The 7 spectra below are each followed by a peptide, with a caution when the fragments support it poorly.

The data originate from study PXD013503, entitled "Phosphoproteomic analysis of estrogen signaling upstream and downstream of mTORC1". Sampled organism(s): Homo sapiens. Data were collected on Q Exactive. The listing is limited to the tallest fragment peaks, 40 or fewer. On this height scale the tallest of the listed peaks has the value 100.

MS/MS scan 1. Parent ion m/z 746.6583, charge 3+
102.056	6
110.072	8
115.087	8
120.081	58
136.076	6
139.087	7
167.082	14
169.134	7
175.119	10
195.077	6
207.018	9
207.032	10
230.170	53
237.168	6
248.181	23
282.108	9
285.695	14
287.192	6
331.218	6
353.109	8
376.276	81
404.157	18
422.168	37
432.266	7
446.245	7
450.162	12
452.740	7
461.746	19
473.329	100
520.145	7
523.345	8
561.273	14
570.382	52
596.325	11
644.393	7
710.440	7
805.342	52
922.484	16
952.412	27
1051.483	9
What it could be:
* [TMT6plex]-TDDEDFVPS[Phospho]DAS[Phospho]PPK[TMT6plex], almost certain, 99%
Elemental formula: C85[13C]8H144N18[15N]2O39P2
Calculated monoisotopic mass: 2236.9584 Da
Assignments: {"376.276": "y1", "473.329": "y2", "237.168": "y2^2", "570.382": "y3", "285.695": "y3^2", "331.218": "b1", "446.245": "b2", "561.273": "b3", "805.342": "b5", "952.412": "b6", "1051.483": "b7", "710.440": "y5-98", "102.056": "imm E", "120.081": "imm F", "230.170": "whole tag"}

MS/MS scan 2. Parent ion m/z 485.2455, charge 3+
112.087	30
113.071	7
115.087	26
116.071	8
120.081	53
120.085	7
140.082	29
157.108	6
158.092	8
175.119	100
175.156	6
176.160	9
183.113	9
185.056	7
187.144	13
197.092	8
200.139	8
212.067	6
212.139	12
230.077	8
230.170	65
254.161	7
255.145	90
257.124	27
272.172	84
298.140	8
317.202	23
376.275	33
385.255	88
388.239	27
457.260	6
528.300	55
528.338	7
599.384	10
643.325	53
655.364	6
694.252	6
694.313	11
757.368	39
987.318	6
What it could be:
* [TMT6plex]-SAS[Phospho]ADNLTLPR, almost certain, 99%
Elemental formula: C55[13C]4H102N16[15N]O23P
Calculated monoisotopic mass: 1452.7177 Da
Assignments: {"175.119": "y1", "272.172": "y2", "385.255": "y3", "599.384": "y5", "317.202": "b1", "388.239": "b2", "157.108": "y1-18", "158.092": "y1-17", "254.161": "y2-18", "255.145": "y2-17", "457.260": "b3-98", "528.300": "b4-98", "643.325": "b5-98", "757.368": "b6-98", "230.077": "int(DN)", "112.087": "imm R-17", "230.170": "whole tag"}

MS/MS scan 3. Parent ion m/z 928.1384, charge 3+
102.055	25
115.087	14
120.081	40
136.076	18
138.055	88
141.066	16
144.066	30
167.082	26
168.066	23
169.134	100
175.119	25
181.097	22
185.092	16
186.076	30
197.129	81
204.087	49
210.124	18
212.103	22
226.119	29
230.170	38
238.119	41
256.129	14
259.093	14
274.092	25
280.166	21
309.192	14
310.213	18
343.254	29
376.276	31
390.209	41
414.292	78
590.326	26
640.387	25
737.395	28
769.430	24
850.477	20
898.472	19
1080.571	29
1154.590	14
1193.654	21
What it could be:
* [TMT6plex]-LAPEEEAGGAGT[Phospho]PVITEIFSLGGTR with an M+1 precursor, almost certain, 99%
Elemental formula: C116[13C]4H195N29[15N]O43P
Calculated monoisotopic mass: 2780.3836 Da
Assignments: {"175.119": "y1", "390.209": "y4", "590.326": "y6", "737.395": "y7", "850.477": "y8", "1080.571": "y10", "1193.654": "y11", "343.254": "b1", "414.292": "b2", "640.387": "b4", "769.430": "b5", "898.472": "b6", "1154.590": "b10", "310.213": "int(PVI)", "102.055": "imm E", "120.081": "imm F", "230.170": "whole tag"}

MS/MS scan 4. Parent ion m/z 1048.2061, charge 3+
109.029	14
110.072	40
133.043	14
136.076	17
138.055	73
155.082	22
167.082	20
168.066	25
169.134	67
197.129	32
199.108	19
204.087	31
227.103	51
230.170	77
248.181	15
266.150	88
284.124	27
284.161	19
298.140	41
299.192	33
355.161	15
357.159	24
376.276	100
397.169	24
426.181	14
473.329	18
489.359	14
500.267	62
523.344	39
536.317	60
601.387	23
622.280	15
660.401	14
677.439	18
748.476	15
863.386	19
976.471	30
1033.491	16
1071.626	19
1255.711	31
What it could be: no peptide assigned

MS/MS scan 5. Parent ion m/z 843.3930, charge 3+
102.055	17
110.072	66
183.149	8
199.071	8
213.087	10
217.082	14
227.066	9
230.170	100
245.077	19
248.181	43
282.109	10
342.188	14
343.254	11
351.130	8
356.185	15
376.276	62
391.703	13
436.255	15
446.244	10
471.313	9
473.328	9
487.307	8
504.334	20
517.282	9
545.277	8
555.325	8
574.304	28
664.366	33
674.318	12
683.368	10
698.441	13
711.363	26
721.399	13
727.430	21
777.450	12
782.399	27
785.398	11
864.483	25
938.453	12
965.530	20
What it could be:
* [TMT6plex]-SEAGHASS[Phospho]PDSEVTSLC[Carbamidomethyl]QK[TMT6plex], more likely than not, 65%
* [TMT6plex]-SEAGHAS[Phospho]SPDSEVTSLC[Carbamidomethyl]QK[TMT6plex], less likely, 15%
* [TMT6plex]-SEAGHASSPDS[Phospho]EVTSLC[Carbamidomethyl]QK[TMT6plex], less likely, 15%
Localization is not certain.
Assignments (best match): {"376.276": "y1", "504.334": "y2", "664.366": "y3", "777.450": "y4", "864.483": "y5", "965.530": "y6", "446.244": "b2", "517.282": "b3", "574.304": "b4", "711.363": "b5", "356.185": "b5^2", "782.399": "b6", "391.703": "b6^2", "487.307": "y2-17", "938.453": "b8-98", "683.368": "a5", "199.071": "int(SE-18)", "213.087": "int(PD)", "217.082": "int(SE)", "102.055": "imm E", "110.072": "imm H", "230.170": "whole tag"}

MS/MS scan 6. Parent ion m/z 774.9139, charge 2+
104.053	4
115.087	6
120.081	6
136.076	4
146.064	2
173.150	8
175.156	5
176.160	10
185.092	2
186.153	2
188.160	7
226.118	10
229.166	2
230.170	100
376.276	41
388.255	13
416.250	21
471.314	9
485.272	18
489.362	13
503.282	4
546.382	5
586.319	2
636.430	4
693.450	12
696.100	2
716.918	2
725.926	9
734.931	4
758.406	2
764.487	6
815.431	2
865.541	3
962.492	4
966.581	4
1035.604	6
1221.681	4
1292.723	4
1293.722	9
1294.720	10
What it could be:
* [TMT6plex]-WS[Phospho]TTAGFLK[TMT6plex], more likely than not, 80%
* [TMT6plex]-WST[Phospho]TAGFLK[TMT6plex], less likely, 20%
Localization is not certain.
Assignments (best match): {"376.276": "y1", "489.362": "y2", "636.430": "y3", "693.450": "y4", "764.487": "y5", "865.541": "y6", "966.581": "y7", "416.250": "b1", "1035.604": "y8-98", "485.272": "b2-98", "586.319": "b3-98", "758.406": "b5-98", "815.431": "b6-98", "962.492": "b7-98", "388.255": "a1", "725.926": "precursor-98^2", "120.081": "imm F", "230.170": "whole tag"}

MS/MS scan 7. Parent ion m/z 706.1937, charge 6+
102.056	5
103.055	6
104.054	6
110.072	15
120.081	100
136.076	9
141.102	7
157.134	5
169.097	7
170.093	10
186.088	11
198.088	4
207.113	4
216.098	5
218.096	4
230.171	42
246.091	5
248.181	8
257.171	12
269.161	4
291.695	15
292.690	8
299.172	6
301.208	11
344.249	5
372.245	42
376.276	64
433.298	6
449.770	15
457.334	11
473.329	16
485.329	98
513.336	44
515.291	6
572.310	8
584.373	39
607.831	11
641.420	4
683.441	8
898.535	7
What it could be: unidentified